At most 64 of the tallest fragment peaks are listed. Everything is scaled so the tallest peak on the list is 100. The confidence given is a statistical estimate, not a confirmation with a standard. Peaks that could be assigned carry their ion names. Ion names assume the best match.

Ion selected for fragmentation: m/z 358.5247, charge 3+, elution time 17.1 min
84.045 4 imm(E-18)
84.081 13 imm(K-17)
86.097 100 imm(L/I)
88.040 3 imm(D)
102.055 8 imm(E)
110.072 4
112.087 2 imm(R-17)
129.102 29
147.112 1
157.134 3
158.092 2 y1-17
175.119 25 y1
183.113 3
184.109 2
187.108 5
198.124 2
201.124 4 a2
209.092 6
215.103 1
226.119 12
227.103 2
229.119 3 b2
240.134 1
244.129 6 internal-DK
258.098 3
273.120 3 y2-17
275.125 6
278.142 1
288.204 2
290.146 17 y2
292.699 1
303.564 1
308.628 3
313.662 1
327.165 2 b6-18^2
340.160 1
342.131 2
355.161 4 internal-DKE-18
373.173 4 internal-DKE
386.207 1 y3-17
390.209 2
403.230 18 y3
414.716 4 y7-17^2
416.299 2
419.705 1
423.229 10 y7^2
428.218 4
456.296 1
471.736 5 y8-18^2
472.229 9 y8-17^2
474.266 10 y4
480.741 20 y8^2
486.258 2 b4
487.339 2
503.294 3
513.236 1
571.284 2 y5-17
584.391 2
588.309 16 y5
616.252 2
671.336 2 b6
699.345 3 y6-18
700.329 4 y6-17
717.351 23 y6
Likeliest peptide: LDKENALDR - low, 50% or LDKENAIDR - low, 50%
These differ only by I and L, which have the same mass.

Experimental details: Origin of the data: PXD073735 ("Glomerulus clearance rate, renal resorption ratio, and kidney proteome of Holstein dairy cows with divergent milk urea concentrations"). Species: Bos taurus. Sample details: strain: German Holstein; material: kidney cortex and medulla; medium: total mixed ration, 15% crude protein. The sample was digested using trypsin. The experiment used Q Exactive HF as its mass spectrometer.